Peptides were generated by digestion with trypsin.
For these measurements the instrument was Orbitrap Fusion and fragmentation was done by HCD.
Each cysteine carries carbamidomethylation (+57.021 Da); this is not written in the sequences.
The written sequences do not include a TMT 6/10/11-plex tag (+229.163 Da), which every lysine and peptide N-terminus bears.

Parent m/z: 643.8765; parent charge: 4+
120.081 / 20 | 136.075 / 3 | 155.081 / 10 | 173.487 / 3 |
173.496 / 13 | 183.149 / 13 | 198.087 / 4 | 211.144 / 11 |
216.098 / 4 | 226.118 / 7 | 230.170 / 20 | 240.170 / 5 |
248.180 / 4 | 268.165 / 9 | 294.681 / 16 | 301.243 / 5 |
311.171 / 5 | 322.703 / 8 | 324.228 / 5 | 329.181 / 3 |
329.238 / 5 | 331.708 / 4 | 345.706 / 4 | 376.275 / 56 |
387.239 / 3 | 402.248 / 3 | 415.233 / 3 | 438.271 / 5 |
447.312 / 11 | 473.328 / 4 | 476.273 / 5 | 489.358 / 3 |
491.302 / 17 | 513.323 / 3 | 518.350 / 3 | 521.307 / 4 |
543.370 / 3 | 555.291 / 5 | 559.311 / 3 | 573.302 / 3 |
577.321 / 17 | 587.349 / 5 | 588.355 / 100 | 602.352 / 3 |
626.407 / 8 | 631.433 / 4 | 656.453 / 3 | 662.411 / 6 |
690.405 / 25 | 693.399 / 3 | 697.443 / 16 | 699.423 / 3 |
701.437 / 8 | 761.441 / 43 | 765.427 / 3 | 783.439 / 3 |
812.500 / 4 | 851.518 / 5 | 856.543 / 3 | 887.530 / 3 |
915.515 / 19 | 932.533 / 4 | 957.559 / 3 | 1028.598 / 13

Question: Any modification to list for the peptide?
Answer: Yes (oxidation on M2).

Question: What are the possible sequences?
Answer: VM[Oxidation]TIAPGLFGTPLLNTLPDK
How sure: 0.99
Other candidates: none close

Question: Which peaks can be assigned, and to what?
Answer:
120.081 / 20 [F immonium] | 136.075 / 3 [unassigned] | 155.081 / 10 [int. PG] | 173.487 / 3 [unassigned] |
173.496 / 13 [unassigned] | 183.149 / 13 [int. PL-CO] | 198.087 / 4 [int. NT-H2O] | 211.144 / 11 [int. PL] |
216.098 / 4 [int. NT] | 226.118 / 7 [int. APG] | 230.170 / 20 [whole tag] | 240.170 / 5 [unassigned] |
248.180 / 4 [unassigned] | 268.165 / 9 [int. PGL] | 294.681 / 16 [y3++] | 301.243 / 5 [a1] |
311.171 / 5 [int. LNT-H2O] | 322.703 / 8 [unassigned] | 324.228 / 5 [int. PLL] | 329.181 / 3 [int. LNT] |
329.238 / 5 [b1] | 331.708 / 4 [unassigned] | 345.706 / 4 [unassigned] | 376.275 / 56 [y1] |
387.239 / 3 [unassigned] | 402.248 / 3 [unassigned] | 415.233 / 3 [int. PGLF] | 438.271 / 5 [int. PLLN] |
447.312 / 11 [unassigned] | 473.328 / 4 [unassigned] | 476.273 / 5 [b2] | 489.358 / 3 [unassigned] |
491.302 / 17 [y2] | 513.323 / 3 [b3-CH4SO] | 518.350 / 3 [unassigned] | 521.307 / 4 [unassigned] |
543.370 / 3 [unassigned] | 555.291 / 5 [unassigned] | 559.311 / 3 [b3-H2O] | 573.302 / 3 [int. PGLFGT] |
577.321 / 17 [b3] | 587.349 / 5 [unassigned] | 588.355 / 100 [y3] | 602.352 / 3 [unassigned] |
626.407 / 8 [b4-CH4SO] | 631.433 / 4 [unassigned] | 656.453 / 3 [unassigned] | 662.411 / 6 [a4] |
690.405 / 25 [b4] | 693.399 / 3 [unassigned] | 697.443 / 16 [b5-CH4SO] | 699.423 / 3 [unassigned] |
701.437 / 8 [y4] | 761.441 / 43 [b5] | 765.427 / 3 [unassigned] | 783.439 / 3 [unassigned] |
812.500 / 4 [unassigned] | 851.518 / 5 [b7-CH4SO] | 856.543 / 3 [unassigned] | 887.530 / 3 [unassigned] |
915.515 / 19 [b7] | 932.533 / 4 [unassigned] | 957.559 / 3 [unassigned] | 1028.598 / 13 [b8]

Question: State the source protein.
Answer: 3-hydroxyacyl-CoA dehydrogenase type-2 (HSD17B10, A0A8D1WB63), residues 225 to 244.